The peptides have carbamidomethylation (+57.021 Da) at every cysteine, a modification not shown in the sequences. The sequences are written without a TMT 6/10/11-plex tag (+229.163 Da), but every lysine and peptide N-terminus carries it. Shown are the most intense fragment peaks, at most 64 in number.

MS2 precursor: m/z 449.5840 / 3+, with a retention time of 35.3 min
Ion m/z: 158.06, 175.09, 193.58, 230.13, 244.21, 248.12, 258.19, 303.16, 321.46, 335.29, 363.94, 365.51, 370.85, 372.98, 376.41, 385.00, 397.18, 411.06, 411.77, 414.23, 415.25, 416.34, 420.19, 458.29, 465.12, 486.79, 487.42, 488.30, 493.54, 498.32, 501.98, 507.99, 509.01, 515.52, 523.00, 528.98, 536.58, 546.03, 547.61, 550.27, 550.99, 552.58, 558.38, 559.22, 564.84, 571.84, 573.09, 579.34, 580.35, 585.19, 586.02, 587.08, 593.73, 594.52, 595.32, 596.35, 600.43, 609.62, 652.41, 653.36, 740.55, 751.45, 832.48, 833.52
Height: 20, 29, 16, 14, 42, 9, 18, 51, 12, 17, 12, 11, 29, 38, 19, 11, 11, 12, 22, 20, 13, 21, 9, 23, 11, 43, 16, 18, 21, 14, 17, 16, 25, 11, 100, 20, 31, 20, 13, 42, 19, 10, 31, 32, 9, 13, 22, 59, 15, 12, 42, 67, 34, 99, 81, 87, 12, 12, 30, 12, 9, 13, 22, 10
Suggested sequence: REPGVFEAGR
P(correct): 0.99
Matched intensity: 35%; Backbone bonds with an ion: 7 of 9; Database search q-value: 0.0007
Assigned peaks:
y1-NH3	158.06
y1	175.09
b2++	258.19
y3	303.16
b4++	335.29
b5++	385.00
y4-H2O	414.23
b6++	458.29
a2	487.42
b2-NH3	498.32
b2	515.52
b7++	523.00
b8++	558.38
y5	579.34
y5 M+1	580.35
b9++	587.08
b4-NH3	652.41
b4-NH3 M+1	653.36
y8	832.48
y8 M+1	833.52

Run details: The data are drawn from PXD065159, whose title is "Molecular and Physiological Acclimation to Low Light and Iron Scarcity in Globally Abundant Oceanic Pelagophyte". Taxon: Pelagomonas calceolata. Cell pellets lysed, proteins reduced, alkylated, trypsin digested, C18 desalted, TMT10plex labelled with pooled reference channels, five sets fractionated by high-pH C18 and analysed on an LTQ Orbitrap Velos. Sample details: strain: CCMP1756; material: cells; medium: Aquil synthetic seawater; mixed conditions: iron replete, deplete and resupply at high and low light, day and night, plus pooled reference; fraction: 3. The proteins were cleaved with trypsin. The mass spectrometer used was LTQ Orbitrap Velos, with CID as the fragmentation method. Fragment tolerance: 0.5 m/z.